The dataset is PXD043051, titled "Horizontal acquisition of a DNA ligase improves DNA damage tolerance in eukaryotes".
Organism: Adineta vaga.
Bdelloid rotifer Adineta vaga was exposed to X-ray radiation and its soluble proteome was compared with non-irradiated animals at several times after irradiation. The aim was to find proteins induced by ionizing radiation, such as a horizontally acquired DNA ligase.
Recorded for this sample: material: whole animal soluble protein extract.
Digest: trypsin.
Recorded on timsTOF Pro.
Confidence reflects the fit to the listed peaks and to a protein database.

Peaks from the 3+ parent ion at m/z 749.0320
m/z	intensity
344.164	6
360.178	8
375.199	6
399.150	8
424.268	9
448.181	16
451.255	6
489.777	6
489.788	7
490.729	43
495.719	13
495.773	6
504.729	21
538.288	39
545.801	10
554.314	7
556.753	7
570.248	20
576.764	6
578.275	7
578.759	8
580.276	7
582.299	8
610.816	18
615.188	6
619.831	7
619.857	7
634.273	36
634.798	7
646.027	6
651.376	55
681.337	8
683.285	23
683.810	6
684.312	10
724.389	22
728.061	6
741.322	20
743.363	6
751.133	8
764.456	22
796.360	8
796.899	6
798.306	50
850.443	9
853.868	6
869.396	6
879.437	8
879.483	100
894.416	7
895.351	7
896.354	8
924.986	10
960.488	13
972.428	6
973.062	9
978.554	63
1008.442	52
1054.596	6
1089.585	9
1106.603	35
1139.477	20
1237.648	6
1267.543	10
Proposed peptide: DPDAFHDPLMQVDLLDYLK [almost certain, 99%]
Modifications: none; Monoisotopic mass: 2244.0773 Da; Share of listed intensity explained: 71%; Bonds covered: 12 of 18; Order taken from the database: D1-A4, D16-K19
Assigned peaks: 538.288 [y4]; 651.376 [y5 +L]; 764.456 [y6 +L]; 879.483 [y7 +D]; 978.554 [y8 +V]; 489.777 [y8++]; 1106.603 [y9 +Q]; 1237.648 [y10 +M]; 724.389 [y12++ +PL]; 850.443 [y14++ +HD]; 399.150 [b4]; 683.285 [b6 +FH]; 798.306 [b7 +D]; 895.351 [b8 +P]; 448.181 [b8++]; 1008.442 [b9 +L]; 504.729 [b9++]; 1139.477 [b10 +M]; 570.248 [b10++]; 1267.543 [b11 +Q]; 634.273 [b11++]; 683.810 [b12++ +V]; 741.322 [b13++ +D]; 1089.585 [y9-NH3]; 610.816 [y10-NH3++]; 495.719 [b9-H2O++]; 743.363 [prec-NH3+++]; 684.312 [b12++ M+1]; 896.354 [b8 M+1]